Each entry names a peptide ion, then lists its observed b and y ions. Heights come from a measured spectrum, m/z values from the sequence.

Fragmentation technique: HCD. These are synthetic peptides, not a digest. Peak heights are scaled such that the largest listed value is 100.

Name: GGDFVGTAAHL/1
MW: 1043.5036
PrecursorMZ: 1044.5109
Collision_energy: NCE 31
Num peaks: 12
269.161 100 y2+
340.198 36 y3+
377.146 14 b4+
411.235 25 y4+
476.214 11 b5+
512.283 15 y5+
569.304 44 y6+
668.373 10 y7+
705.320 11 b8+
776.357 14 b9+
815.441 20 y8+
913.416 38 b10+

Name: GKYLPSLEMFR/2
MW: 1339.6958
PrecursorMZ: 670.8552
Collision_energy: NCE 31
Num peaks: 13
175.119 2 y1+
186.124 17 b2+
349.187 14 b3+
440.223 5 y7++
453.228 2 y3+
462.271 16 b4+
496.765 1 y8++
582.270 2 y4+
695.354 2 y5+
782.387 4 y6+
879.439 100 y7+
992.523 18 y8+
1155.587 21 y9+

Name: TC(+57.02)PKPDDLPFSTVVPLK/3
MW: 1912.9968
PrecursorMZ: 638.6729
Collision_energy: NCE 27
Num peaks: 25
147.113 6 y1+
260.197 2 y2+
262.086 44 b2+
357.250 53 y3+
407.674 8 b7++
456.318 15 y4+
464.216 13 b8++
487.233 1 b4+
494.297 100 y9++
512.742 20 b9++
550.839 2 y10++
555.386 10 y5+
586.276 5 b10++
629.792 2 b11++
656.434 17 y6+
714.393 4 y13++
743.466 49 y7+
778.440 1 y14++
814.340 20 b7+
826.967 16 y15++
890.535 25 y8+
927.424 48 b8+
987.587 28 y9+
1171.545 1 b10+
1427.778 4 y13+

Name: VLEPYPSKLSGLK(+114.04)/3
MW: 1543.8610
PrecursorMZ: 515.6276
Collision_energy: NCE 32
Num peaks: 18
213.160 75 b2+
216.134 2 y3++
261.156 53 y1+
342.202 12 b3+
374.240 10 y2+
431.261 7 y3+
472.282 45 y8++
518.293 13 y4+
553.814 8 y9++
602.340 16 y10++
631.377 5 y5+
666.862 2 y11++
759.472 6 y6+
846.504 13 y7+
943.557 100 y8+
1027.582 1 b9+
1106.620 8 y9+
1203.673 4 y10+

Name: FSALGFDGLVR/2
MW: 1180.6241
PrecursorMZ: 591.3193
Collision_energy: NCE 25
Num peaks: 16
175.119 5 y1+
235.108 15 b2+
274.187 2 y2+
306.145 20 b3+
419.229 9 b4+
438.751 6 y8++
444.293 11 y4+
474.269 5 y9++
476.250 3 b5+
517.785 2 y10++
559.320 16 y5+
706.388 20 y6+
763.410 100 y7+
876.494 28 y8+
947.531 24 y9+
1034.563 8 y10+